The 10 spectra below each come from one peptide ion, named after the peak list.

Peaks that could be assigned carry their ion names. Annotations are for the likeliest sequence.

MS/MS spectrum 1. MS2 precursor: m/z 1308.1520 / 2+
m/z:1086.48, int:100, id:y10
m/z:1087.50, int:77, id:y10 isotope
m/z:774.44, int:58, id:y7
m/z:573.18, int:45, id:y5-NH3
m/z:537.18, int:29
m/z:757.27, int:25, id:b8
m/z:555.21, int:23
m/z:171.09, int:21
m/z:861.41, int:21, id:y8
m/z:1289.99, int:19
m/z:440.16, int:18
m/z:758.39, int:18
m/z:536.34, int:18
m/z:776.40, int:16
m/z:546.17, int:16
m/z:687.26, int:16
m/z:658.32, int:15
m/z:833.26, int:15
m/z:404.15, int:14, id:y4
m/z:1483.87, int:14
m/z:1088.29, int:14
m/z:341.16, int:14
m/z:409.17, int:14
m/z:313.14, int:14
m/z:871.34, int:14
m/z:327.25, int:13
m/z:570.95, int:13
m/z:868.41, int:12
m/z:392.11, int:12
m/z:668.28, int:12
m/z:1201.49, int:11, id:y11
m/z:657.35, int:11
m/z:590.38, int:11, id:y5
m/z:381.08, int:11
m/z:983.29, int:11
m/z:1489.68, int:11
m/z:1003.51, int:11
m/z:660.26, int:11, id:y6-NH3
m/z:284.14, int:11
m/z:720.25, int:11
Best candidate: ALPDGSTDLFVGAAVDPQSPSWSGLK
Confidence: very likely, 90%
Error: -0.8 ppm | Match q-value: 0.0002

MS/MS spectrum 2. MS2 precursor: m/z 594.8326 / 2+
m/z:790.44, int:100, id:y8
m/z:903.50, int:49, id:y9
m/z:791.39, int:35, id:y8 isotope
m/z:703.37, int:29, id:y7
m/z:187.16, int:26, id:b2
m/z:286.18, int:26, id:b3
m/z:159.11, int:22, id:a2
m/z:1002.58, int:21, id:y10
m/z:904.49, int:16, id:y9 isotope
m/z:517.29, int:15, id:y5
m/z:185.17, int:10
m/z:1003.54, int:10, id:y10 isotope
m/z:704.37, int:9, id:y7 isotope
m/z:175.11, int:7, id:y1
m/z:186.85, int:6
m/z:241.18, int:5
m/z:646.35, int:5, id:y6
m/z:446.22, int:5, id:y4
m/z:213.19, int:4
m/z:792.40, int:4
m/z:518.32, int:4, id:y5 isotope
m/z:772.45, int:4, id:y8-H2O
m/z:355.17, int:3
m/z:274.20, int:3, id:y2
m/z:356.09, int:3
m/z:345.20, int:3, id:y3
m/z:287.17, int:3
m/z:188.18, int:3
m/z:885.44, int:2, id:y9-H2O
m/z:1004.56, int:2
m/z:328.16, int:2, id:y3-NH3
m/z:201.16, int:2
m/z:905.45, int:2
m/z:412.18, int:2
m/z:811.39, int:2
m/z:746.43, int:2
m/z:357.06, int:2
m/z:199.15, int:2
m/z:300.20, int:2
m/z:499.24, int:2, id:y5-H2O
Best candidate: SVVISGEATAVR
Confidence: near certain, 99%
Error: -0.3 ppm | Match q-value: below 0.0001

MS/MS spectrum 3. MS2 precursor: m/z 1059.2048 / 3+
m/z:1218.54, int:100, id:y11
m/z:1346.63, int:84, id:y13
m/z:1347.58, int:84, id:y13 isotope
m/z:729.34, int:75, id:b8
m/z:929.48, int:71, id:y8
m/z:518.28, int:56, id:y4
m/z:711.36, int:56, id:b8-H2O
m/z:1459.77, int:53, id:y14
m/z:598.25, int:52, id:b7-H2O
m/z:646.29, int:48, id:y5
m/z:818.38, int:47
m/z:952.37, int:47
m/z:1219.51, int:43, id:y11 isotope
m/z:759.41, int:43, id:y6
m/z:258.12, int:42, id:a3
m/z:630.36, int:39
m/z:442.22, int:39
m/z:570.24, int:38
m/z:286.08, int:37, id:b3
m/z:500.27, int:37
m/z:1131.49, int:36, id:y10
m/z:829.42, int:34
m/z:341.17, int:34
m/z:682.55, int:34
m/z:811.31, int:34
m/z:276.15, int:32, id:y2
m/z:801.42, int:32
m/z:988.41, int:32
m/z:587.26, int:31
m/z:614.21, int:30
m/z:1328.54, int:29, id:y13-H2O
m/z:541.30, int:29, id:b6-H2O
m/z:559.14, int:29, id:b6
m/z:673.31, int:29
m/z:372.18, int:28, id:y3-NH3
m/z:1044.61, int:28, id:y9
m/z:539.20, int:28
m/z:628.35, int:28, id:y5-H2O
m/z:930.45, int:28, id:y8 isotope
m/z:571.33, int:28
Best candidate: VDATATGIVASGSQGSSNLLGASSDGLLQELEK
Confidence: very likely, 90%
Error: +1.1 ppm | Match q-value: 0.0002

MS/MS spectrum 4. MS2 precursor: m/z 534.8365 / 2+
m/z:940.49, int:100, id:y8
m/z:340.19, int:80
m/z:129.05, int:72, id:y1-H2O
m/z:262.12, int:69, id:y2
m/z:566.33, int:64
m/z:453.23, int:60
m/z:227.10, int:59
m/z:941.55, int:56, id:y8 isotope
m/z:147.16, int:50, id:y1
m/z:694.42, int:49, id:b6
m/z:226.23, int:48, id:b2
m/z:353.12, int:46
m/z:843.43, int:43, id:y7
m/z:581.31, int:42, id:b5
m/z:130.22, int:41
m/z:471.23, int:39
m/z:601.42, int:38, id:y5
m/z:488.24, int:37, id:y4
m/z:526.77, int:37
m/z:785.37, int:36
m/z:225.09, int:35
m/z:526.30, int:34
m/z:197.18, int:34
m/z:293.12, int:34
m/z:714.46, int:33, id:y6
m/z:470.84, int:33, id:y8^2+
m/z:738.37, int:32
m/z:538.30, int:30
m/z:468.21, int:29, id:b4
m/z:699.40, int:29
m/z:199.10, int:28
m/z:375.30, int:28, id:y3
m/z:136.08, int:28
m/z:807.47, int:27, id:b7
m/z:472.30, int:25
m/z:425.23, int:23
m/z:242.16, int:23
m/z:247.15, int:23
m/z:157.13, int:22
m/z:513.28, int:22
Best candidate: KPEIILIDK
Confidence: near certain, 99%
Error: -0.6 ppm | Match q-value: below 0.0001

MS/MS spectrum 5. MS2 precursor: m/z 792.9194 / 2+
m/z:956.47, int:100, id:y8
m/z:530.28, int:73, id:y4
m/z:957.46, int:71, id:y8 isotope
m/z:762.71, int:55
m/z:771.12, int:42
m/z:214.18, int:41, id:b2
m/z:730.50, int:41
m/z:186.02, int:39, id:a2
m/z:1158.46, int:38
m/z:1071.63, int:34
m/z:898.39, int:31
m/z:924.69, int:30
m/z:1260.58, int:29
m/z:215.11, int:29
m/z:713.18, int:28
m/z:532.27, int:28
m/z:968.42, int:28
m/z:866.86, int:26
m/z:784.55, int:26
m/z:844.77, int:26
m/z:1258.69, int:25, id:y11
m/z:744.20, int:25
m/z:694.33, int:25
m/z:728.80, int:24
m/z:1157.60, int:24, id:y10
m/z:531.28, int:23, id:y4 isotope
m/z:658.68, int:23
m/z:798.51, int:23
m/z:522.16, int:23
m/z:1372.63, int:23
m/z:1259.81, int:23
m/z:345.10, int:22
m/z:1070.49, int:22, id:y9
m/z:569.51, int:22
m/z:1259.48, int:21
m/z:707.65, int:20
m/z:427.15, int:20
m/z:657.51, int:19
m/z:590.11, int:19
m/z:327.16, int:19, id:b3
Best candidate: NVITSNPTLDNQLR
Confidence: very likely, 90%
Error: -1.6 ppm | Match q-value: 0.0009

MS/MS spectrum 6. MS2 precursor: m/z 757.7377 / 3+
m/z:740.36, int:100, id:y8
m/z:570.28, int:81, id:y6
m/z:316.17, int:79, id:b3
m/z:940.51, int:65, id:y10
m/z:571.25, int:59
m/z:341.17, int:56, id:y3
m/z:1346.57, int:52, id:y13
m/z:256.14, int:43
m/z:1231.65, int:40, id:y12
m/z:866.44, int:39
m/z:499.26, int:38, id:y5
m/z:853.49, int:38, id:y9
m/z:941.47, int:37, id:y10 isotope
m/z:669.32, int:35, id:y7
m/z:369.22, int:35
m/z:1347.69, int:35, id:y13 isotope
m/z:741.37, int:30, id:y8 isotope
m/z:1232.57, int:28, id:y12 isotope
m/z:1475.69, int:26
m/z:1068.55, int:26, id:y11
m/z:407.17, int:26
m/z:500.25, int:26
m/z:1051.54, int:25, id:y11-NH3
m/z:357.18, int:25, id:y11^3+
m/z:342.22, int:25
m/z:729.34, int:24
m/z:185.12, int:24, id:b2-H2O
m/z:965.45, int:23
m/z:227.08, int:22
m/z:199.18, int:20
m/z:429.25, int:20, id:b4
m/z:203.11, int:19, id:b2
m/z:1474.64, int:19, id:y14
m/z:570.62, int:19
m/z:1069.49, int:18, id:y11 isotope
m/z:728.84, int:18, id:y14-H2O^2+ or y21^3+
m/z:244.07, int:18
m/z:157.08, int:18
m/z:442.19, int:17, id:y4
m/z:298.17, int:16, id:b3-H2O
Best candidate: SDLLAALIQDYQSIAVAGTHGK
Confidence: near certain, 99%
Error: +0.3 ppm | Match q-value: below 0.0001

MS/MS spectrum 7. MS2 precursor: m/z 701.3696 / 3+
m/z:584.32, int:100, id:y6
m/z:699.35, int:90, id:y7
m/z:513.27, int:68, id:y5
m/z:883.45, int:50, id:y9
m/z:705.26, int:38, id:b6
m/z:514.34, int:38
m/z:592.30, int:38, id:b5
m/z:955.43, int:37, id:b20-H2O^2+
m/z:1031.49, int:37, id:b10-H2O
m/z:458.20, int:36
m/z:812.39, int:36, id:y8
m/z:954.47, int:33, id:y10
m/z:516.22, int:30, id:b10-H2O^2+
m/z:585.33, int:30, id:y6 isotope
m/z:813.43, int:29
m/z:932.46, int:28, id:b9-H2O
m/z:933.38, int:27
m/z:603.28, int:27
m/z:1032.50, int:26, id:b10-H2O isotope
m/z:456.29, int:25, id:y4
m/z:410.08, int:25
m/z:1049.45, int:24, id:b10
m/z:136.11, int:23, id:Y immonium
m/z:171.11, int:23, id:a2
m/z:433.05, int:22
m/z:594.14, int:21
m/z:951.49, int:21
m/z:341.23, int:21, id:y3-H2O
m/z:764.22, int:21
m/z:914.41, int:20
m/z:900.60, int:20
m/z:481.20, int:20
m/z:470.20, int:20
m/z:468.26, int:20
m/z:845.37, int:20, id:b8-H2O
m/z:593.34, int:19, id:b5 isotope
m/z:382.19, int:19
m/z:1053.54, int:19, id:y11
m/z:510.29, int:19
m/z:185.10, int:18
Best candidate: TPYVMIGTSVVAAIDAGPSPR
Confidence: near certain, 99%
Error: -0.4 ppm | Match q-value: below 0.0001

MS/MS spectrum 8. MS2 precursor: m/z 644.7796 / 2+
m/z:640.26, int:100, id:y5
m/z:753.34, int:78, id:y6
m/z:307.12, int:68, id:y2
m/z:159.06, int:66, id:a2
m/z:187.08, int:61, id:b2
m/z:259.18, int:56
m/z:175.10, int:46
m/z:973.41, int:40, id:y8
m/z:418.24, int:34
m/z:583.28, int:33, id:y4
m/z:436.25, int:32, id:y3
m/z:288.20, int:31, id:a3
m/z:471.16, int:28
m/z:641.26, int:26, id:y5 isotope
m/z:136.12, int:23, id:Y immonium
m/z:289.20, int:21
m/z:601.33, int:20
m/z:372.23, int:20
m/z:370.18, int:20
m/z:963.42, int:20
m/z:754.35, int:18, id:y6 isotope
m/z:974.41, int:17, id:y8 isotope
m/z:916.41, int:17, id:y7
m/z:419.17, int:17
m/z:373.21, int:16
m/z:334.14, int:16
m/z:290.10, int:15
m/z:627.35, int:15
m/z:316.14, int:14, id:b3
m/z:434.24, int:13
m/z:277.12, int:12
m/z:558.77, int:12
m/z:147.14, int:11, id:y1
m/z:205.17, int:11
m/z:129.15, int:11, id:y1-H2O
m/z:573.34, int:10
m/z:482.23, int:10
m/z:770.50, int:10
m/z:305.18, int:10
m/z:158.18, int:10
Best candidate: DAEGYLGFEC[+57.0215]K
Confidence: near certain, 99%
Error: +0.4 ppm | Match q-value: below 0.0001

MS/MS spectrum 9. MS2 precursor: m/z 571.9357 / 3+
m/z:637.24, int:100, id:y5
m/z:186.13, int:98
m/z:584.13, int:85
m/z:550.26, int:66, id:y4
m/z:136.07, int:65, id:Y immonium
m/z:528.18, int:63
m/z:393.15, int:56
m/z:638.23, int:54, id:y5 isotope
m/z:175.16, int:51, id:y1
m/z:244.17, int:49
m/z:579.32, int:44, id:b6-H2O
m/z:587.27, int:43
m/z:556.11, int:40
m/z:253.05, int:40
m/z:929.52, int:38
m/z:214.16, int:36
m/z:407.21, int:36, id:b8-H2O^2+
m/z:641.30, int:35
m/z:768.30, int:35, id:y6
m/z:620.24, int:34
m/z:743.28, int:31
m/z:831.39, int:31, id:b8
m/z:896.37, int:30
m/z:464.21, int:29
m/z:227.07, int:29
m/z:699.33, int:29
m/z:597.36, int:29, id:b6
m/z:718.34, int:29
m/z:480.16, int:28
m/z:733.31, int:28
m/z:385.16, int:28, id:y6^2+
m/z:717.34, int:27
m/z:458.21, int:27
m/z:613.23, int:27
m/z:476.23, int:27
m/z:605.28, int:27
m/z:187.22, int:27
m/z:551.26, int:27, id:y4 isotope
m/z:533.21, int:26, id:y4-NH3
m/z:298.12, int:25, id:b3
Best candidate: SPLLSVYADMSNTC[+57.0215]R
Confidence: near certain, 99%
Error: -0.5 ppm | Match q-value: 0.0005

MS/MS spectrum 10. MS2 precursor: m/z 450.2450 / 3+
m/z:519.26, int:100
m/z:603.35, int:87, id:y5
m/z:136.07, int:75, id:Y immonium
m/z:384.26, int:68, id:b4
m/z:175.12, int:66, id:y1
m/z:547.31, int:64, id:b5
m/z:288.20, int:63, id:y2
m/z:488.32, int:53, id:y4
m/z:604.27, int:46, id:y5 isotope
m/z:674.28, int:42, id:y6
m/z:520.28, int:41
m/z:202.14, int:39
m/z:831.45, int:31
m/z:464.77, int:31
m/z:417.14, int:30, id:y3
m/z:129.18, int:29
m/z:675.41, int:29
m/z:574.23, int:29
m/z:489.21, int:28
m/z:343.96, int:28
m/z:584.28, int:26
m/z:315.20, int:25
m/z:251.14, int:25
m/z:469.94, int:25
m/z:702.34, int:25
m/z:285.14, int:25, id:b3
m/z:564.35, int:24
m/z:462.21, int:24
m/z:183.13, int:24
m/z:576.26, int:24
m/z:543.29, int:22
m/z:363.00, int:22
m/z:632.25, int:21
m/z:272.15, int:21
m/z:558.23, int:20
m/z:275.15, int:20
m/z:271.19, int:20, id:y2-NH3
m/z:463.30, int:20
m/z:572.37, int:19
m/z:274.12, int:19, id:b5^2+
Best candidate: KGVVYQADAELR
Confidence: near certain, 99%
Error: -1.1 ppm | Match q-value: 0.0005

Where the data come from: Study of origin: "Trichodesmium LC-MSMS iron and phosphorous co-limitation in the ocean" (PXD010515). Sample origin: Trichodesmium erythraeum IMS101. The digestion used trypsin. Recorded on Orbitrap Fusion. Fragments were measured at unit resolution, so match them within 0.5 m/z.